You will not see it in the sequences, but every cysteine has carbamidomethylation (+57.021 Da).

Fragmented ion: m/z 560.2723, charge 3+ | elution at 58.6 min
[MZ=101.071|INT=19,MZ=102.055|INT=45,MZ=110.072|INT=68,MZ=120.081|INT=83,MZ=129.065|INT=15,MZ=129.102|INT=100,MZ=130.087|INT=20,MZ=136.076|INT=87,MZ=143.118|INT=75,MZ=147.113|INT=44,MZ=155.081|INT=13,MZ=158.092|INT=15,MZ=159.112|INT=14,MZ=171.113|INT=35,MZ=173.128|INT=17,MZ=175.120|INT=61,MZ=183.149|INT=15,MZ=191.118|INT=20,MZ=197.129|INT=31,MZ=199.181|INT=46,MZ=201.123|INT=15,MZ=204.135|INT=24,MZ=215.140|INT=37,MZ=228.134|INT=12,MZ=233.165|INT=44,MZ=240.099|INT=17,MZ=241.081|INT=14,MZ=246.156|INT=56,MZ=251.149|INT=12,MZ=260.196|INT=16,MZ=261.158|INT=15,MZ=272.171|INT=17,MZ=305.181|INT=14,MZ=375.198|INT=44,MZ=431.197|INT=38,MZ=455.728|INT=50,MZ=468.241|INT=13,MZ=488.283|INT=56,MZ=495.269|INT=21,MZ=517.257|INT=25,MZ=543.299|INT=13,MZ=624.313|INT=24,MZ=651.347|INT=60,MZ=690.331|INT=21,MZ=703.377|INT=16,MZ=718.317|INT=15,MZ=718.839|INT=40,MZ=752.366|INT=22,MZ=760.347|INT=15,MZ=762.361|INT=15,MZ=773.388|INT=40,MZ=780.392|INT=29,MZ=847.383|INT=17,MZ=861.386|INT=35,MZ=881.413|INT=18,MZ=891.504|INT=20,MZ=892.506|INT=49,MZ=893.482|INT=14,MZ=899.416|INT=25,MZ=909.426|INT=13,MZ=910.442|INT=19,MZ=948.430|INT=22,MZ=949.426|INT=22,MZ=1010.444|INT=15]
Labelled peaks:
  101.071 immonium Q
  102.055 a1
  136.076 immonium Y
  158.092 y1-NH3
  175.120 y1
  215.140 a2
  246.156 y2
  375.198 y3
  488.283 y4
  495.269 b4-H2O
  517.257 y12(3+)
  624.313 b5-H2O
  651.347 y5
  718.839 y11(2+)
  752.366 b6-H2O
  780.392 y6
  881.413 b7-H2O
  899.416 b7
  909.426 y7
  1010.444 b8-H2O
Assignment: ELNREQEEYLEAR - very strong
Modifications: none; Molecular formula: C70H111N21O27; Calculated monoisotopic mass: 1677.7958 Da; Precursor mass error: -0.5 ppm; Share of listed intensity explained: 37%; Bonds covered: 9 of 12; Stretches of unproven order: N3-Q6

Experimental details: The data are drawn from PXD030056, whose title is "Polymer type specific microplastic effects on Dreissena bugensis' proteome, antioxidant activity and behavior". Sampled organism(s): Dreissena rostriformis bugensis. Sample details: material: digestive gland. Enzyme used for proteolysis: trypsin. Which instrument? Q Exactive HF-X.